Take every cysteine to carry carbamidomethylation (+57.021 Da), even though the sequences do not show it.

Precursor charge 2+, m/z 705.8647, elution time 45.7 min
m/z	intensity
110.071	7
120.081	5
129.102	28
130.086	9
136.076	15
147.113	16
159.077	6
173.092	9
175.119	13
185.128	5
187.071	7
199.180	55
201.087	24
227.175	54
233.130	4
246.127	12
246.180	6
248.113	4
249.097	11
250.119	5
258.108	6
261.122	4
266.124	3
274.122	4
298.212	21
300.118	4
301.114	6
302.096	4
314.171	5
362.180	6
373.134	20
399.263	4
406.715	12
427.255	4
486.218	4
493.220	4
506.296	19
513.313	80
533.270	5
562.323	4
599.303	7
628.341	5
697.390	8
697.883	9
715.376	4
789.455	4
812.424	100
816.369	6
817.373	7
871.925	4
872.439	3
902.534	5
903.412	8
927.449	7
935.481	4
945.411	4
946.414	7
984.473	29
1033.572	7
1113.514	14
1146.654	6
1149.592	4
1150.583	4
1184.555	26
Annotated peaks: [(159.077, "int(EG-CO)"), (173.092, "int(AE-CO)"), (175.119, "y1"), (185.128, "int(LA)"), (187.071, "int(EG)"), (199.180, "a2"), (201.087, "int(AE)"), (227.175, "b2"), (258.108, "int(AEG)"), (298.212, "b3"), (300.118, "int(DPS)"), (302.096, "int(EGD)"), (314.171, "int(LAE)"), (373.134, "int(AEGD)"), (399.263, "a4"), (406.715, "y7(2+)"), (427.255, "b4"), (513.313, "y4"), (599.303, "b6"), (628.341, "y5"), (715.376, "y6"), (812.424, "y7"), (927.449, "y8"), (984.473, "y9"), (1113.514, "y10"), (1184.555, "y11")]
Rank 1: LLAEGDPSDPQLR [99%]
Modifications: none
Calculated mass: 1409.7151 Da
Mass error: -0.1 ppm
Explained intensity: 66%
Bond coverage: 9 of 12
Measured neutral mass: 1409.715 Da

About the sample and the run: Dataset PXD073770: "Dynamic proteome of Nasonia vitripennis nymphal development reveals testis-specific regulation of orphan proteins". Organism of origin: Nasonia vitripennis. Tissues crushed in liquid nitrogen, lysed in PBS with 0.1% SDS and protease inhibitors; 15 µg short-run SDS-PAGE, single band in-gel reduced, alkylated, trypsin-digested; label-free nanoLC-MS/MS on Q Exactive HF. Digestion protease: trypsin. MS used: Q Exactive HF.